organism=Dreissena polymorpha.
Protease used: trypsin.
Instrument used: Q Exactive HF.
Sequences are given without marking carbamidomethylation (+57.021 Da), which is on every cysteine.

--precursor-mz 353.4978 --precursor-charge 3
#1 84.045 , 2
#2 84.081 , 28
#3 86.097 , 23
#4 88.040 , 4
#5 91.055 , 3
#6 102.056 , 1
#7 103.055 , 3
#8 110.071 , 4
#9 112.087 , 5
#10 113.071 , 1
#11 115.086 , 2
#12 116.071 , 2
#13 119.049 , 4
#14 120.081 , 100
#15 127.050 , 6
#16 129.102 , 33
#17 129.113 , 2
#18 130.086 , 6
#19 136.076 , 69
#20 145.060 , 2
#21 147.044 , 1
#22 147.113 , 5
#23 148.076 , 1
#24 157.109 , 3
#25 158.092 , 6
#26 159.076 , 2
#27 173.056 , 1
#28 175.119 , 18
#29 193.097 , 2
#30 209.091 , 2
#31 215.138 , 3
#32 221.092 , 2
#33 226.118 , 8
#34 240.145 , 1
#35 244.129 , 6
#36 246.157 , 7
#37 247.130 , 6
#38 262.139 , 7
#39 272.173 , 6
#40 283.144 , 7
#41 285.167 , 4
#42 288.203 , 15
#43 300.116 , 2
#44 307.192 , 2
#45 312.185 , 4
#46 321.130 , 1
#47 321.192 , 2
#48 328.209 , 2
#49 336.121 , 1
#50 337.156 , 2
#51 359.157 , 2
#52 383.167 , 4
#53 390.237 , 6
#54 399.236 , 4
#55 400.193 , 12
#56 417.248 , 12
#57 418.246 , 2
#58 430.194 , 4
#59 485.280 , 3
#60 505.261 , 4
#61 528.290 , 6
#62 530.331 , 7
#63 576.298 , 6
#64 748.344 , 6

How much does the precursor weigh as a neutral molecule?
Taking the proton mass 1.00728 off the m/z and then multiplying by 3 gives 1057.472 Da.

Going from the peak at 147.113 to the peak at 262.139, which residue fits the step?
The observed gap, 115.026, agrees with the residue mass of aspartate (D), 115.027.

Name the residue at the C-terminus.
Lysine (K).

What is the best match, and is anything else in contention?
FYGDADKDK (confidence 99%)

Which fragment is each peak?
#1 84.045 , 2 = none
#2 84.081 , 28 = immonium K-NH3
#3 86.097 , 23 = none
#4 88.040 , 4 = immonium D
#5 91.055 , 3 = none
#6 102.056 , 1 = none
#7 103.055 , 3 = none
#8 110.071 , 4 = none
#9 112.087 , 5 = none
#10 113.071 , 1 = none
#11 115.086 , 2 = none
#12 116.071 , 2 = none
#13 119.049 , 4 = none
#14 120.081 , 100 = immonium F
#15 127.050 , 6 = none
#16 129.102 , 33 = y1-H2O
#17 129.113 , 2 = none
#18 130.086 , 6 = y1-NH3
#19 136.076 , 69 = immonium Y
#20 145.060 , 2 = internal GD-CO
#21 147.044 , 1 = none
#22 147.113 , 5 = y1
#23 148.076 , 1 = none
#24 157.109 , 3 = none
#25 158.092 , 6 = none
#26 159.076 , 2 = none
#27 173.056 , 1 = internal GD
#28 175.119 , 18 = none
#29 193.097 , 2 = internal YG-CO
#30 209.091 , 2 = none
#31 215.138 , 3 = none
#32 221.092 , 2 = internal YG
#33 226.118 , 8 = none
#34 240.145 , 1 = none
#35 244.129 , 6 = y2-H2O
#36 246.157 , 7 = none
#37 247.130 , 6 = none
#38 262.139 , 7 = y2
#39 272.173 , 6 = none
#40 283.144 , 7 = a2
#41 285.167 , 4 = none
#42 288.203 , 15 = none
#43 300.116 , 2 = none
#44 307.192 , 2 = none
#45 312.185 , 4 = none
#46 321.130 , 1 = none
#47 321.192 , 2 = none
#48 328.209 , 2 = none
#49 336.121 , 1 = internal YGD
#50 337.156 , 2 = none
#51 359.157 , 2 = internal DKD
#52 383.167 , 4 = none
#53 390.237 , 6 = y3
#54 399.236 , 4 = none
#55 400.193 , 12 = none
#56 417.248 , 12 = none
#57 418.246 , 2 = none
#58 430.194 , 4 = internal DADK
#59 485.280 , 3 = none
#60 505.261 , 4 = y4
#61 528.290 , 6 = none
#62 530.331 , 7 = none
#63 576.298 , 6 = y5
#64 748.344 , 6 = y7

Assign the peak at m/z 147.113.
Ion: y1. m/z: 147.113. Corresponds to the last residue (K), charge 1+.